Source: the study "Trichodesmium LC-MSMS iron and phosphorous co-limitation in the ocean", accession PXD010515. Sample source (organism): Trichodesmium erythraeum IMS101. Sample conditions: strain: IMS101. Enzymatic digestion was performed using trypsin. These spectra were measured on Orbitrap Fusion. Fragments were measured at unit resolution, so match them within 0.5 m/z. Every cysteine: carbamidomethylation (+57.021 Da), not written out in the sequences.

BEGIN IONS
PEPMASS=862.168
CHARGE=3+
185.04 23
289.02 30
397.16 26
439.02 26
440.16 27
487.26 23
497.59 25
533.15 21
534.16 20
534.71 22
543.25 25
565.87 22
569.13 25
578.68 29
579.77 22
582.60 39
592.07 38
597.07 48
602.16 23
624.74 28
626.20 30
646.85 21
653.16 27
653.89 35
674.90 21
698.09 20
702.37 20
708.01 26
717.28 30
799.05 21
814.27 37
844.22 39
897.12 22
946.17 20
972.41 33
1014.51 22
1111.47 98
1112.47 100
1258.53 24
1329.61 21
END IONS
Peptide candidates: {"FIGAGTGLPGTIAVAFPSLITLLQAR": "probable"}
Molecular formula: C121H198N30O32
Explained intensity: 28%
Bonds covered: 9 of 25
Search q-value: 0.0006
Source protein: Tetratricopeptide TPR_2 (Tery_3260, Q10ZF1)
Protein positions: 144-169
Organism: Trichodesmium erythraeum
Fragment ions: 487.26 (y(4)); 543.25 (b(12)(2+)); 578.68 (b(13)(2+)); 717.28 (b(8)); 814.27 (y(7) or b(9)); 972.41 (b(11)); 1014.51 (y(9)); 1111.47 (y(10)); 1258.53 (y(11)); 1329.61 (y(12))